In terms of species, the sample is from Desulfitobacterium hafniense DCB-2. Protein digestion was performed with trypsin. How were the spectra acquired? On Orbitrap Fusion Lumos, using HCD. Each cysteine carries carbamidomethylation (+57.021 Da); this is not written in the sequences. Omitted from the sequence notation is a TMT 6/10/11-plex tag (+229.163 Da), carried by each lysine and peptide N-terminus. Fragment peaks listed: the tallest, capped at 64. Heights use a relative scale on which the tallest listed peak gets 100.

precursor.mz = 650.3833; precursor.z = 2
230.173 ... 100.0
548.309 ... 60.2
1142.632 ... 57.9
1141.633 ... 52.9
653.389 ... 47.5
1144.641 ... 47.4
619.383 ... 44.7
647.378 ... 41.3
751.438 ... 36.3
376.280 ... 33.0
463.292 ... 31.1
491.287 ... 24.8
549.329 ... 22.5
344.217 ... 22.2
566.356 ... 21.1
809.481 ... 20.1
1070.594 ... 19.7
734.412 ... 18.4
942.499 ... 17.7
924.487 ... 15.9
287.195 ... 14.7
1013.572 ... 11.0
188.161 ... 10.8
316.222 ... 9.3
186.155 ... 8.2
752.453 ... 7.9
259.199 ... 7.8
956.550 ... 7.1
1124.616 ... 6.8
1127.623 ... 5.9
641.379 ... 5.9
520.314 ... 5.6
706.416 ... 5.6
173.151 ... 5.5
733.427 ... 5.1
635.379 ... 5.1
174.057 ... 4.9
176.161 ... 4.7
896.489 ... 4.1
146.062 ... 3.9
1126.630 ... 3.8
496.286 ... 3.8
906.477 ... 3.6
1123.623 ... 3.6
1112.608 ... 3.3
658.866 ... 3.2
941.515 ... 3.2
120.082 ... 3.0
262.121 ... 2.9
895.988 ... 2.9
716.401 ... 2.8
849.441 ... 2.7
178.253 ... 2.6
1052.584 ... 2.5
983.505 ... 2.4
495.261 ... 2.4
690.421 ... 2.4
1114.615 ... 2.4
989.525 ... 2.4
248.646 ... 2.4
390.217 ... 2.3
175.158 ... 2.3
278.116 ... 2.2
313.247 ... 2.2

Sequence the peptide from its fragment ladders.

Precursor m/z 650.3833 at 2+ works out to 1298.752 Da neutral mass.

y series, reading in from the C-terminus, initial value water plus a proton (19.018):
y1 376.280: +357.262 = K(+229.16)
y2 566.356: +190.076 = W(+3.99)
y3 653.389: +87.033 = S
y4 752.453: +99.064 = V
y5 809.481: +57.028 = G
y6 956.550: +147.069 = F
y7 1013.572: +57.022 = G
Interval from the last y ion to the full peptide (MH+): 286.19 = G with the terminal +229.16

b ions: N-terminus first, starting mass one proton (1.007):
b1 287.195: +286.188 = G with the terminal +229.16
b2 344.217: +57.022 = G
b3 491.287: +147.070 = F
b4 548.309: +57.022 = G
b5 647.378: +99.069 = V
b6 734.412: +87.034 = S
b7 924.487: +190.075 = W(+3.99)
Whole peptide (MH+, less water) minus the last b ion: 357.26 = K(+229.16)

The peptide GGFGVSW[Trp->Kynurenin]K is the match, with a theoretical mass of 1298.739 Da.

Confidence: high
Interpreted peaks: 230.17: whole tag, 548.31: b4, 653.39: y3, 619.38: a5, 647.38: b5, 376.28: y1, 463.29: a3, 491.29: b3, 549.33: y2-NH3, 344.22: b2, 566.36: y2, 809.48: y5, 734.41: b6, 924.49: b7, 287.20: b1, 1013.57: y7, 316.22: a2, 752.45: y4, 259.20: a1, 956.55: y6, 641.38: parent-H2O^2, 520.31: a4, 706.42: a6, 635.38: y3-H2O, 896.49: a7, 906.48: b7-H2O, 120.08: immonium F, 262.12: internal-GFG, 716.40: b6-H2O, 278.12: internal-SW[Trp->Kynurenin]